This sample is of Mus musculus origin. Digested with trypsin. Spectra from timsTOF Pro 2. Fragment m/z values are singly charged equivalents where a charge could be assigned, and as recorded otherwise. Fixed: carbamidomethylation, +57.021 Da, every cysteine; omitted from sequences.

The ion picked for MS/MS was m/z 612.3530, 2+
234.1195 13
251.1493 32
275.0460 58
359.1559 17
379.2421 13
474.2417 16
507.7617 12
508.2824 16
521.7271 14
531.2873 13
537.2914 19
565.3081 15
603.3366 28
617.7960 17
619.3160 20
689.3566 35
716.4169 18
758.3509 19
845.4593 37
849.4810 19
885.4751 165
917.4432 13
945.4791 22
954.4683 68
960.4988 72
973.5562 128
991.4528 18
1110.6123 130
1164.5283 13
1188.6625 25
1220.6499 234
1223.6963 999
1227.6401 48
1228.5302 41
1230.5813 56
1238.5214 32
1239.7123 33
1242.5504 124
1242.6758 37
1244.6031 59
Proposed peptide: LHKELEVVEK (99%)
Formula: C55H94N14O17; Monoisotopic mass: 1222.6921 Da; Precursor error: -0.6 ppm; Bonds covered: 6 of 9; From protein: Microtubule cross-linking factor 2 (Mtcl2, E1U8D0); Location: 311-320; Protein's organism: Mus musculus
Assignments:
234.1195 13 unknown
251.1493 32 b2+
275.0460 58 unknown
359.1559 17 unknown
379.2421 13 b3+
474.2417 16 unknown
507.7617 12 unknown
508.2824 16 b4+
521.7271 14 unknown
531.2873 13 unknown
537.2914 19 unknown
565.3081 15 unknown
603.3366 28 y5+
617.7960 17 unknown
619.3160 20 unknown
689.3566 35 unknown
716.4169 18 y6+
758.3509 19 unknown
845.4593 37 y7+
849.4810 19 b7+
885.4751 165 unknown
917.4432 13 unknown
945.4791 22 unknown
954.4683 68 unknown
960.4988 72 unknown
973.5562 128 y8+
991.4528 18 unknown
1110.6123 130 y9+
1164.5283 13 unknown
1188.6625 25 unknown
1220.6499 234 unknown
1223.6963 999 parent+
1227.6401 48 unknown
1228.5302 41 unknown
1230.5813 56 unknown
1238.5214 32 unknown
1239.7123 33 unknown
1242.5504 124 unknown
1242.6758 37 unknown
1244.6031 59 unknown